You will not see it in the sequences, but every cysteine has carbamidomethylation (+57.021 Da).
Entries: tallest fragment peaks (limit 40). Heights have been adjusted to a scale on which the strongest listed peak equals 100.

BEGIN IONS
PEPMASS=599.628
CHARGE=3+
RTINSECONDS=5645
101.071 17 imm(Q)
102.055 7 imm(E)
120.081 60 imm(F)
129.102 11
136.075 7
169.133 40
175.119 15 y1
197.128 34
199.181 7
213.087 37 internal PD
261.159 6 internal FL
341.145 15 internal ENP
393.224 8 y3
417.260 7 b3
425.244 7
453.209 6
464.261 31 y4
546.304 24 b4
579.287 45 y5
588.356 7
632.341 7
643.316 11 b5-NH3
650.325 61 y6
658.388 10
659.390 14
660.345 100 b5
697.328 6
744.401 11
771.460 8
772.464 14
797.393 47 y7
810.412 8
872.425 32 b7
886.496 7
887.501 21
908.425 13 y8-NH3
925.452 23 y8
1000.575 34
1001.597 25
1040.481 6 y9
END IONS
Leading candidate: RFLENPDQFADAFAR [99%]
Matched intensity: 67%; Bond coverage: 11 of 14; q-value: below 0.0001; Neutral mass: 1795.862 Da; Order not fixed by the main ion series: R1-L3, F13-A14
Likely co-fragmented peptide: SHEVPFILEDGQIVGR [z=3] - b4 at 453.209; b6 at 697.328; y7 at 744.401; b7 at 810.412

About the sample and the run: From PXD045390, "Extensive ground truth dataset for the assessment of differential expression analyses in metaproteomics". Digestion of the proteins employed trypsin. Measured on Orbitrap Exploris 480 (HCD).